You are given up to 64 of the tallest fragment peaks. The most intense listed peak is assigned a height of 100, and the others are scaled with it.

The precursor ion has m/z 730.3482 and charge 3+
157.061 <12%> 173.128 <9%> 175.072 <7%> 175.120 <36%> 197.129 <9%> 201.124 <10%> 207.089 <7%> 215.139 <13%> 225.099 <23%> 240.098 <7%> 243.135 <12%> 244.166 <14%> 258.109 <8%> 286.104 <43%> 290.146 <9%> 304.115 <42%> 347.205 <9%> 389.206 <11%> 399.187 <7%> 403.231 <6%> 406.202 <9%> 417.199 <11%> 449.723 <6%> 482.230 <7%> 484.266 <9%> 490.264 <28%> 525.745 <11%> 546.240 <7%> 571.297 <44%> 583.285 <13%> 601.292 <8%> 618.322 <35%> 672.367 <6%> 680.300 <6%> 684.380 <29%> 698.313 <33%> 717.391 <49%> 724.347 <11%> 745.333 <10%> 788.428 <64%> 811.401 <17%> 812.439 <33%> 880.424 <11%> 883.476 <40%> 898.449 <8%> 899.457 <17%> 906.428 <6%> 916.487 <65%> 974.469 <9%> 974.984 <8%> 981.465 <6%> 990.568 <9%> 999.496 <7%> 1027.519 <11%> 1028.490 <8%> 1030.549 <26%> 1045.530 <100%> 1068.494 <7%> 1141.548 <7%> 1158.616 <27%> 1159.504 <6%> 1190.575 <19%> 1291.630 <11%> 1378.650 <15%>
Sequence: HSTSAVDLSTC[Carbamidomethyl]FAQISHTAR
Confidence in the match: 90%
Modifications: carbamidomethylation on C11 | Chemical formula: C91H145N29O32S | Monoisotopic mass: 2188.0331 Da | Explained intensity: 37% | Backbone bonds with an ion: 14 of 19 | Source protein: Protein unc-13 homolog D (UNC13D, Q70J99) | Location: 626-645 | Neutral mass: 2188.023 Da | Order not shown by the fragments: H1-S2, T3-V6, T18-A19
Peaks accounted for: [(175.120, "y1"), (347.205, "y3"), (484.266, "y4"), (571.297, "y5"), (684.380, "y6"), (812.439, "y7"), (883.476, "y8"), (1030.549, "y9"), (1190.575, "y10"), (1291.630, "y11"), (1378.650, "y12"), (225.099, "b2"), (583.285, "b6"), (698.313, "b7"), (811.401, "b8"), (406.202, "b8++"), (449.723, "b9++"), (1159.504, "b11"), (974.469, "y18-NH3++"), (680.300, "b7-H2O"), (880.424, "b9-H2O"), (981.465, "b10-H2O"), (724.347, "prec-H2O+++"), (417.199, "internal DLST")]

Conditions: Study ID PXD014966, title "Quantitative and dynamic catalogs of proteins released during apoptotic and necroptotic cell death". Sample species: Homo sapiens. Recorded for this sample: time: 1 h; method: label-free. The digestion used trypsin. Fragmentation type: HCD.